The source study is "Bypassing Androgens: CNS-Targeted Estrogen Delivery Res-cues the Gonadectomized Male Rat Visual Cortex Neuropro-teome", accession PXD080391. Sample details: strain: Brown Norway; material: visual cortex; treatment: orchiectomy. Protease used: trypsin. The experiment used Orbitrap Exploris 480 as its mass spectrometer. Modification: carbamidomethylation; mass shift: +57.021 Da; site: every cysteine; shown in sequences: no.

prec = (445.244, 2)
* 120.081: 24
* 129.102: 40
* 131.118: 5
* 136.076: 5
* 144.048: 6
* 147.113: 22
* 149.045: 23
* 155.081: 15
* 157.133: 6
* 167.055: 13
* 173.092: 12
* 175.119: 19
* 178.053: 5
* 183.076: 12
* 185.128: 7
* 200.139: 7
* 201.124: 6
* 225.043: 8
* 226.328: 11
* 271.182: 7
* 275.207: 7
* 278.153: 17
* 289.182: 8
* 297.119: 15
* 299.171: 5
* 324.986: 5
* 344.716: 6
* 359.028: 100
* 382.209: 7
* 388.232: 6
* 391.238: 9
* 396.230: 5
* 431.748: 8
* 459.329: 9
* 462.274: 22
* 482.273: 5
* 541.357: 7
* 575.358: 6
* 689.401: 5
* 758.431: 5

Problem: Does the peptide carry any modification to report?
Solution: No, there is none to report.

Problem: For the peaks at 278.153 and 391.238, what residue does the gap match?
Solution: They sit 113.085 apart, and that matches leucine or isoleucine (L/I) (residue mass 113.084).

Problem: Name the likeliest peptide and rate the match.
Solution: EANIALMK (99%)

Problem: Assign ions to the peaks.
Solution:
129.102: y1-H2O
147.113: y1
173.092: a2
183.076: b2-H2O
278.153: y2
297.119: b3-H2O
299.171: int(ANI)
391.238: y3
462.274: y4
575.358: y5
689.401: y6

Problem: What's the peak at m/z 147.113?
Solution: The peak at m/z 147.113 is assigned to y1, which represents the last residue (K), charge 1+.